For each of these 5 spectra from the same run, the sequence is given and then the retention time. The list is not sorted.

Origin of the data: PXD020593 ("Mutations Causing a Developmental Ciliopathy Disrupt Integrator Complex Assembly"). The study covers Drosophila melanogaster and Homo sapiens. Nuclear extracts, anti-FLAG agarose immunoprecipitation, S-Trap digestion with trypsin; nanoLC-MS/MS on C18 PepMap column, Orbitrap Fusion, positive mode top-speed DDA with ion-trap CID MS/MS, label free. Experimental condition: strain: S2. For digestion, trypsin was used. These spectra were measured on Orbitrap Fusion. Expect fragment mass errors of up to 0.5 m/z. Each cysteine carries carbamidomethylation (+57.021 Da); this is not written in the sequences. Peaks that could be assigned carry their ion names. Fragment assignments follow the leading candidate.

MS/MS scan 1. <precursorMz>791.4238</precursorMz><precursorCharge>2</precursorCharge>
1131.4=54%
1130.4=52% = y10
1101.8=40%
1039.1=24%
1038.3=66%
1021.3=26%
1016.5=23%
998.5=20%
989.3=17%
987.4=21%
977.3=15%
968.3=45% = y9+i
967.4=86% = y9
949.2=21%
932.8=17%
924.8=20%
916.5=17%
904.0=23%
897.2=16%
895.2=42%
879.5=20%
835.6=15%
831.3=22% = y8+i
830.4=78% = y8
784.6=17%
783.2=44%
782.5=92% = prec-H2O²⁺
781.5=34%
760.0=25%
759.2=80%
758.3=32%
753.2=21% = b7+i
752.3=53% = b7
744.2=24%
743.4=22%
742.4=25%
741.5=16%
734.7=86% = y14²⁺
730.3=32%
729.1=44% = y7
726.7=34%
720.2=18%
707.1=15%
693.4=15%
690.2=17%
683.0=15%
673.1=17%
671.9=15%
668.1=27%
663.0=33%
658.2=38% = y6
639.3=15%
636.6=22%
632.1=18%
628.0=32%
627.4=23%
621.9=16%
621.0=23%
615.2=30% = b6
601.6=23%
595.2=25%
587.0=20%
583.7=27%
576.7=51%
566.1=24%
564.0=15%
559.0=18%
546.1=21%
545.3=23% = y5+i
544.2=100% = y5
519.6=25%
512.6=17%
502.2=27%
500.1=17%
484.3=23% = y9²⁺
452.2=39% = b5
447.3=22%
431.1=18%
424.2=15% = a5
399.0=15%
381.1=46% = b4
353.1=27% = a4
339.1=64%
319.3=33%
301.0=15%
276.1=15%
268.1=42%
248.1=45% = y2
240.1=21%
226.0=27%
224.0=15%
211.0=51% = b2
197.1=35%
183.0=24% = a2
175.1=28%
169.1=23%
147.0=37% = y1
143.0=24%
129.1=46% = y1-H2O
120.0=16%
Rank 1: LPVAAYHTANPQATK, very high
Eluted at 13.1 min

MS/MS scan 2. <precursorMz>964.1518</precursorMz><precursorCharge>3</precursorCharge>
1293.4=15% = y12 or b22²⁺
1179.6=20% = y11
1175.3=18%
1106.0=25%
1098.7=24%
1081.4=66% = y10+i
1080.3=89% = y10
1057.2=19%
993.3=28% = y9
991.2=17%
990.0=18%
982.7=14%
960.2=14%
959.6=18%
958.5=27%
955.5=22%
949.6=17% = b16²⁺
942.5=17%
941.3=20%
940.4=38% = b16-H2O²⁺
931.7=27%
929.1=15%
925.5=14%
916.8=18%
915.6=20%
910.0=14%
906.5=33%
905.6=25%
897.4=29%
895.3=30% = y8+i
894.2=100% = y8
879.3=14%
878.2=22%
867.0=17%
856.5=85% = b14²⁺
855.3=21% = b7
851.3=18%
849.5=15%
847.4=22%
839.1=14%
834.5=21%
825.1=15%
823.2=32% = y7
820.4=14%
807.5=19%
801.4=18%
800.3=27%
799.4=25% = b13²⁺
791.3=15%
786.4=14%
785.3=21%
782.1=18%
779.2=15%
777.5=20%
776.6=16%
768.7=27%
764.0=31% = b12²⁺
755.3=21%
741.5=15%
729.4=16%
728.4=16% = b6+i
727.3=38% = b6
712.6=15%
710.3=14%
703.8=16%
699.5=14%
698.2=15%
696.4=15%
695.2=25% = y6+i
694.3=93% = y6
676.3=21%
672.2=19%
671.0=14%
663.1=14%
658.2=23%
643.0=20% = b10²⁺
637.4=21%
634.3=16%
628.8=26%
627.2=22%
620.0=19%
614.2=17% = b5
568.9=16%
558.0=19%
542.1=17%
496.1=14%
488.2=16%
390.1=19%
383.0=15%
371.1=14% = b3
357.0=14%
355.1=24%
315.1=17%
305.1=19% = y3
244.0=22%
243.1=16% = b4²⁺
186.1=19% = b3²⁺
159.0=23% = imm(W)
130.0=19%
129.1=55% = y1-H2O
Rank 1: KLENEIKNEWLEANVSVAEPYESAK, very high
Eluted at 24.2 min

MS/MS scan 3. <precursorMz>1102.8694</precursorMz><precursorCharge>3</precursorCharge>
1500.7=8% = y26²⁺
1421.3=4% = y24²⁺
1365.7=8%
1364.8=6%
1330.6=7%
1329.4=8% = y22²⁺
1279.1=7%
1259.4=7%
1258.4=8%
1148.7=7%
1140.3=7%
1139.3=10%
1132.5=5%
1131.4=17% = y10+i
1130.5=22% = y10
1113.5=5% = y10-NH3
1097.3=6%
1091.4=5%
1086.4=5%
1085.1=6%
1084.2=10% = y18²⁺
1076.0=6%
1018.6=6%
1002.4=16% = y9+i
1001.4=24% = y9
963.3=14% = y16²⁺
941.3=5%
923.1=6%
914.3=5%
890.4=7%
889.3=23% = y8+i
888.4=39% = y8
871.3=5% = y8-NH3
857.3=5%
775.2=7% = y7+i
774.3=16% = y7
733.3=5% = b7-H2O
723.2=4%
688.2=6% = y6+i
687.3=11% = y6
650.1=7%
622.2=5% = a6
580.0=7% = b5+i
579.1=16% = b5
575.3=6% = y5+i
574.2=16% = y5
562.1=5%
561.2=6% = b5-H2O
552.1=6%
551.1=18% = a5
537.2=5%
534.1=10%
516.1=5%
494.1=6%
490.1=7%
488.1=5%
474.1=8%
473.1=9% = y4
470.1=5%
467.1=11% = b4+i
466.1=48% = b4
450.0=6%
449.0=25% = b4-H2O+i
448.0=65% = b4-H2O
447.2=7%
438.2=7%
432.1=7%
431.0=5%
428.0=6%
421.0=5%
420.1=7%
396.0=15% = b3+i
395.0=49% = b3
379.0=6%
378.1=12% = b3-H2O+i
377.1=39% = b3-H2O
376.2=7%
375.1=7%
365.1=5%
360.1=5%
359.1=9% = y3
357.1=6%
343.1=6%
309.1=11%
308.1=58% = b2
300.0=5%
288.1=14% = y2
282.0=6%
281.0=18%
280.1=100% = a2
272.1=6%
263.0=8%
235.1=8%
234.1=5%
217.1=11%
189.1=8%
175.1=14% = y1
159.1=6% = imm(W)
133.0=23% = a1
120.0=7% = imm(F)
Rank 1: CFSAIATNFQNQHTELWQEINSLTNALR, very high
Eluted at 36.2 min

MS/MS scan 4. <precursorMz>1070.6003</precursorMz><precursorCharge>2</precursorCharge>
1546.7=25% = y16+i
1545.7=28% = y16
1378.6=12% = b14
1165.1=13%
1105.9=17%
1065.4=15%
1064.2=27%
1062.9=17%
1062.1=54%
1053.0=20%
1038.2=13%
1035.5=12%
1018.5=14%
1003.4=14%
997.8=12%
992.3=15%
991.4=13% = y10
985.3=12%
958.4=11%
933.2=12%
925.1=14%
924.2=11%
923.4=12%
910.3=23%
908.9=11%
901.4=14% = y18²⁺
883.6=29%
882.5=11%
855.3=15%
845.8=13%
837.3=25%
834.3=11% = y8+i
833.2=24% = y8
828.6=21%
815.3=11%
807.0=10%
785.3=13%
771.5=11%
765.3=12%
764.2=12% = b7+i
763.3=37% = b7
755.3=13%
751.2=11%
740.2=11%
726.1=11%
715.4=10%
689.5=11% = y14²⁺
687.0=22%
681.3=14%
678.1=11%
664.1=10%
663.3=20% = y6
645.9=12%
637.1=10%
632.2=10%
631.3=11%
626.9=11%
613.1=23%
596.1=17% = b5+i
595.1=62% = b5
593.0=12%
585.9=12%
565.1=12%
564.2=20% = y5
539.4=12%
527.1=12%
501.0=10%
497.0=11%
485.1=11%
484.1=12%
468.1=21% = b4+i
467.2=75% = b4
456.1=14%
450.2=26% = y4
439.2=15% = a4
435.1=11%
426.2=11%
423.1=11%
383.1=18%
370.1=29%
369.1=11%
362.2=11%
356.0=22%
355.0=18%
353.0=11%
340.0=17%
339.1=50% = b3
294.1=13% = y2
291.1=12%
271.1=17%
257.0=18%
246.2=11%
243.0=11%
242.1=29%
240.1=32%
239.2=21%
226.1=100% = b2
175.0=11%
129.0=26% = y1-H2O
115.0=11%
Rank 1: PQLQKPAPAFAGTAVVNGVFK, very high
Eluted at 24.1 min

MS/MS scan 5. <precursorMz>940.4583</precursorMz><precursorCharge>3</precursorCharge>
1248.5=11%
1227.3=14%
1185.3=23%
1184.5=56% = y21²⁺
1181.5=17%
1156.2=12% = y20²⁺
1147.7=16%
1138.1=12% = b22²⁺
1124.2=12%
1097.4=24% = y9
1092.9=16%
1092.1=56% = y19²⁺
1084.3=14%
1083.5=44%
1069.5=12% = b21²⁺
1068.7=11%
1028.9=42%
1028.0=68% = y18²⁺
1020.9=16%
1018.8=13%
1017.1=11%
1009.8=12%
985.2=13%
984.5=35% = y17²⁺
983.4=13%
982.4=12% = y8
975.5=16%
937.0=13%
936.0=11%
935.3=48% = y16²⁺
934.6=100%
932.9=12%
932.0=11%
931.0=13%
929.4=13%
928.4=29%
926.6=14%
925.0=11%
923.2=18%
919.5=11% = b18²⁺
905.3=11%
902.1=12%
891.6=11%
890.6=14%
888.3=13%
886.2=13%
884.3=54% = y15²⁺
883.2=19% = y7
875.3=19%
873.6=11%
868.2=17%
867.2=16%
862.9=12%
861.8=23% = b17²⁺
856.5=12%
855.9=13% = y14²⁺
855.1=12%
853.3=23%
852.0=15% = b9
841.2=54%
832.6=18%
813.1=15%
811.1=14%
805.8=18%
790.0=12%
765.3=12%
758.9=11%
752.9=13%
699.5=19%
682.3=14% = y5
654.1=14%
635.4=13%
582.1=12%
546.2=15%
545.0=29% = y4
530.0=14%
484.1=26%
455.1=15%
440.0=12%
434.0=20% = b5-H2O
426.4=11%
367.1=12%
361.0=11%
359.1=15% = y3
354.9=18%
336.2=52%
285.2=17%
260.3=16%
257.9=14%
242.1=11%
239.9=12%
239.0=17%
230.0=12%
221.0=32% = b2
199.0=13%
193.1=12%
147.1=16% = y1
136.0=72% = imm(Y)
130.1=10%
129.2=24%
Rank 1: YGSGSGQQSVTGVEQKEDVNSHWVIK, very high
Eluted at 17.8 min